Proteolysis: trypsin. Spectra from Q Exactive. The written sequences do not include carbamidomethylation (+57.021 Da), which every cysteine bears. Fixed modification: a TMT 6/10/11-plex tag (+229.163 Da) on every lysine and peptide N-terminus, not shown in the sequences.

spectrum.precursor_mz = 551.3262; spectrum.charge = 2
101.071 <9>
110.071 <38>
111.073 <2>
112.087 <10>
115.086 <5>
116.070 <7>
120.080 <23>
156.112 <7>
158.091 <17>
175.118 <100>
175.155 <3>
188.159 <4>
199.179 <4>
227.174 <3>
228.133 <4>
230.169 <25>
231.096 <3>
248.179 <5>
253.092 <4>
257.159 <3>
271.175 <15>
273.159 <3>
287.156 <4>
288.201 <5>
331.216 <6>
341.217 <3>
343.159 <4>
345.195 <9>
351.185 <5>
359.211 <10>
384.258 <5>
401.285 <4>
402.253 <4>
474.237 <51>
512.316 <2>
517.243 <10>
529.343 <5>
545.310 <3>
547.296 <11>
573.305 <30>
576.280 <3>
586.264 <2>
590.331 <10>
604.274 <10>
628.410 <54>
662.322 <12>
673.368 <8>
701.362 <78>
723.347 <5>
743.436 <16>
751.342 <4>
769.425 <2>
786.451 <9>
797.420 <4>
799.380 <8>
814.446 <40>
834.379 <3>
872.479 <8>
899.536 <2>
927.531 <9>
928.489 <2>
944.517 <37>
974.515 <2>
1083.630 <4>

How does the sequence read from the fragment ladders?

The precursor at m/z 551.3262 with charge 2+ has a neutral mass of 1100.638 Da.

y series, read from the C-terminus, beginning at water plus a proton (19.018):
y1 175.118: +156.100 = R
y2 288.201: +113.083 = L/I
y3 401.285: +113.084 = L/I
y4 529.343: +128.058 = Q
y5 628.410: +99.067 = V
y6 743.436: +115.026 = D
Step from the final y ion to the whole peptide (MH+): 358.21 = E with the terminal +229.16

b-ion series, N-terminus onward, starting at 1.007 (a proton):
b1 359.211: +358.204 = E with the terminal +229.16
b2 474.237: +115.026 = D
b3 573.305: +99.068 = V
b4 701.362: +128.057 = Q
b5 814.446: +113.084 = L/I
b6 927.531: +113.085 = L/I
Remainder from the last b ion to MH+ minus water: 156.10 = R

EDVQLLR, calculated mass 1100.639 Da, is the peptide that was matched. The ladders do not distinguish L from I.

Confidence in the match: confident
Fragment ions: 175.118 y1, 701.362 b4, 628.410 y5, 474.237 b2, 814.446 b5, 573.305 b3, 230.169 whole tag, 158.091 y1-NH3, 743.436 y6, 271.175 y2-NH3, 359.211 b1, 112.087 R-NH3 immonium, 101.071 Q immonium, 927.531 b6, 786.451 a5, 673.368 a4, 331.216 a1, 288.201 y2, 384.258 y3-NH3, 529.343 y4, 228.133 int(VQ), 401.285 y3, 199.179 int(LL-CO), 343.159 int(DVQ), 797.420 b5-NH3, 227.174 int(LL), 341.217 int(VQL), 545.310 a3, 899.536 a6, 512.316 y4-NH3